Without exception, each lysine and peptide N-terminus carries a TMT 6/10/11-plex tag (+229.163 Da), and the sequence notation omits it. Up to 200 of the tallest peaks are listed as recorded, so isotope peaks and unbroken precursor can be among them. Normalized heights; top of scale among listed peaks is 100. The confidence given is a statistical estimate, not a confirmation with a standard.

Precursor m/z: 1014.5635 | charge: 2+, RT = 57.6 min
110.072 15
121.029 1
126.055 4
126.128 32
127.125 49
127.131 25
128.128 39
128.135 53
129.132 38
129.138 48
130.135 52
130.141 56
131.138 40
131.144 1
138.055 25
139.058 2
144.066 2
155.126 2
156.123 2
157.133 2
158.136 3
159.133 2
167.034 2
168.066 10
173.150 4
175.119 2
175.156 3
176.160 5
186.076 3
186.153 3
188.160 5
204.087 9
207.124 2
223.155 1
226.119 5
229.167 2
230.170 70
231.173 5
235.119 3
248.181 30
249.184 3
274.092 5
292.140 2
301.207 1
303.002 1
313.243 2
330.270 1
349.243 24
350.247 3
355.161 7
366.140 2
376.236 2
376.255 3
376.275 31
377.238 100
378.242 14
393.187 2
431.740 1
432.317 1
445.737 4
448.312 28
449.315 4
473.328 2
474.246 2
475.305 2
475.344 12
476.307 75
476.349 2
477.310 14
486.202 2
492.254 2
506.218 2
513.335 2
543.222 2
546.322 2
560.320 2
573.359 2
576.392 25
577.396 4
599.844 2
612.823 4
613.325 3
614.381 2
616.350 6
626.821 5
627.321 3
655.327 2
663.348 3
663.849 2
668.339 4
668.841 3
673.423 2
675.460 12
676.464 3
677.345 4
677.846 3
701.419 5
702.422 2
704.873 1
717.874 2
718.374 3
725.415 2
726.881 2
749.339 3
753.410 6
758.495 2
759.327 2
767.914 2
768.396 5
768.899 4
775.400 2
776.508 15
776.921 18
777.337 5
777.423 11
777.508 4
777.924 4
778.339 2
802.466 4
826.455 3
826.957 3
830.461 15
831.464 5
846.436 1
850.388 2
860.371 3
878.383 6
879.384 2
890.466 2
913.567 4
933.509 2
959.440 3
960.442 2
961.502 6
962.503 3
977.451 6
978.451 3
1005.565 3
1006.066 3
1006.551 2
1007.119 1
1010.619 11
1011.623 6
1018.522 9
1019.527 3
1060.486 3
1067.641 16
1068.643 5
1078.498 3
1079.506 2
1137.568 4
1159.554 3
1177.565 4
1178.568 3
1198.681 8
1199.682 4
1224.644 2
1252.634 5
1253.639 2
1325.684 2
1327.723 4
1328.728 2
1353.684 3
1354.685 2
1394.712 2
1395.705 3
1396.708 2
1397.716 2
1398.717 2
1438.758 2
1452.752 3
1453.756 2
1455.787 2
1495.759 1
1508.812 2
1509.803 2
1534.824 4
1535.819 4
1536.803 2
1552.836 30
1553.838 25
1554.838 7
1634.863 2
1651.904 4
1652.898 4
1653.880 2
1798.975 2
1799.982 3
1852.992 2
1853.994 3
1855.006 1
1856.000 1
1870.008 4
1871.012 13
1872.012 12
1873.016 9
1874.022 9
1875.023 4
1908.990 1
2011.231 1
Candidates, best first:
* FVPQEMGPHTVTVK 0.99
PTMs: only the fixed ones; Theoretical neutral mass: 2027.1280 Da; Precursor mass error: -7.6 ppm; Matched intensity: 78%; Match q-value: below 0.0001; Organism: Equus caballus; Neutral mass: 2027.112 Da
Peaks accounted for: 110.072: Imm-H, 126.128: tag reporter, 127.125: tag reporter, 127.131: tag reporter, 128.128: tag reporter, 128.135: tag reporter, 129.132: tag reporter, 129.138: tag reporter, 130.135: tag reporter, 130.141: tag reporter, 131.138: tag reporter, 131.144: tag reporter, 207.124: int(PH-CO), 226.119: int(PQ), 230.170: cleaved tag, 231.173: cleaved tag M+1, 235.119: int(PH), 292.140: int(GPH), 349.243: a1, 350.247: a1 M+1, 355.161: int(PQE), 376.275: y1, 377.238: b1, 378.242: b1 M+1, 393.187: int(GPHT), 448.312: a2, 449.315: a2 M+1, 475.344: y2, 476.307: b2, 476.349: y2 M+1, 477.310: b2 M+1, 486.202: int(PQEM), 543.222: int(PQEMG), 573.359: b3, 576.392: y3, 577.396: y3 M+1, 599.844: y9++, 626.821: b9++, 627.321: b9++ M+1, 668.339: b10-H2O++, 668.841: b10-H2O++ M+1, 673.423: a4, 675.460: y4, 676.464: y4 M+1, 677.345: b10++, 677.846: b10++ M+1, 701.419: b4, 702.422: b4 M+1, 717.874: b11-H2O++, 718.374: b11-H2O++ M+1, 726.881: b11++, 758.495: y5-H2O, 767.914: y12-H2O++, 768.396: b12-H2O++, 768.899: b12-H2O++ M+1, 776.508: y5, 776.921: y12++, 777.423: y12++ M+1, 777.924: y12++ M+2, 802.466: a5, 826.455: y13++, 826.957: y13++ M+1, 830.461: b5, 831.464: b5 M+1, 913.567: y6, 933.509: a6, 961.502: b6, 962.503: b6 M+1, 1005.565: precursor-H2O++, 1006.066: precursor-H2O++ M+1, 1006.551: precursor-H2O++ M+2, 1010.619: y7, 1011.623: y7 M+1, 1018.522: b7, 1019.527: b7 M+1, 1067.641: y8, 1068.643: y8 M+1, 1198.681: y9, 1199.682: y9 M+1, 1224.644: a9, 1252.634: b9, 1253.639: b9 M+1, 1325.684: a10, 1327.723: y10, 1328.728: y10 M+1, 1353.684: b10, 1354.685: b10 M+1, 1438.758: y11-NH3, 1452.752: b11, 1453.756: b11 M+1, 1455.787: y11, 1534.824: y12-H2O, 1535.819: y12-H2O M+1, 1536.803: y12-H2O M+2, 1552.836: y12, 1553.838: y12 M+1, 1554.838: y12 M+2, 1634.863: b13-H2O, 1651.904: y13, 1652.898: y13 M+1, 1653.880: y13 M+2

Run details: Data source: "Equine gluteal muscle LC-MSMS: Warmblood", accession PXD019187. Taxon: Equus caballus. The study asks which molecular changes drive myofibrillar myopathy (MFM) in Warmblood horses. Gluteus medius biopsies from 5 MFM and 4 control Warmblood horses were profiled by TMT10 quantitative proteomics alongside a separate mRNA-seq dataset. The sample: strain: Warmblood; material: gluteus medius muscle; mixed groups: myofibrillar myopathy and control horses in one TMT10 set; extract: RIPA buffer protein extract, tryptic peptides. The digest was prepared with trypsin. Instrument used: Q Exactive HF.